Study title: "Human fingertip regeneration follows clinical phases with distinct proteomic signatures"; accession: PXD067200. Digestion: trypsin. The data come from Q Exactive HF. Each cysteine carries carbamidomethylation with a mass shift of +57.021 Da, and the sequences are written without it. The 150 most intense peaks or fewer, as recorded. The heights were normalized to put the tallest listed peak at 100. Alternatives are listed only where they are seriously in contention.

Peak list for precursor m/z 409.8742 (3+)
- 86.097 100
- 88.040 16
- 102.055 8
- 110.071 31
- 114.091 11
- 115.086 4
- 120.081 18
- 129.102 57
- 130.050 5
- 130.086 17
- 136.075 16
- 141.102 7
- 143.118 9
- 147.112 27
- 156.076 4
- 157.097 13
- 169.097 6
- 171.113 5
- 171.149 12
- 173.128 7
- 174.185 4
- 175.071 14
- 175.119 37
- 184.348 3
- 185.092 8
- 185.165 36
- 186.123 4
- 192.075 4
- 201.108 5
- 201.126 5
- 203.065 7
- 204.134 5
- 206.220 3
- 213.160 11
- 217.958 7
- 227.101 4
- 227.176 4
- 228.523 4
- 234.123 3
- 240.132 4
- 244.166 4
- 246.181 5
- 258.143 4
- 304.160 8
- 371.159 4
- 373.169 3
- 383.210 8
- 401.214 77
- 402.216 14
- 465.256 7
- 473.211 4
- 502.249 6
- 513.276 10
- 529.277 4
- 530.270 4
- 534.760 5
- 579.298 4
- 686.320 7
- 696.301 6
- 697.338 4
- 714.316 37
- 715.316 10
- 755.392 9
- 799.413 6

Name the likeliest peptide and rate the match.
DSNRPSGIPER 0.99

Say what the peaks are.
175.119 y1, 304.160 y2, 401.214 y3, 201.108 y3++, 755.392 y7, 513.276 y9++, 203.065 b2, 473.211 b4, 714.316 b7, 383.210 y3-H2O, 696.301 b7-H2O, 88.040 a1, 175.071 a2, 686.320 a7, 143.118 GI-CO internal, 157.097 PS-CO internal, 171.113 GI internal, 185.092 PS internal, 227.101 PE internal, 240.132 SGI-H2O internal, 258.143 SGI internal, 86.097 imm L/I, 102.055 imm E, 402.216 y3 M+1, 715.316 b7 M+1

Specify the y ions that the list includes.
y1, y2, y3, y7 and y9.

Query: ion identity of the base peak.
m/z 86.097 = imm L/I; the immonium ion of leucine or isoleucine.

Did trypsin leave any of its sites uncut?
No site was missed.

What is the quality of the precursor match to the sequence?
We calculate m/z 409.8741, so the error is +0.3 ppm.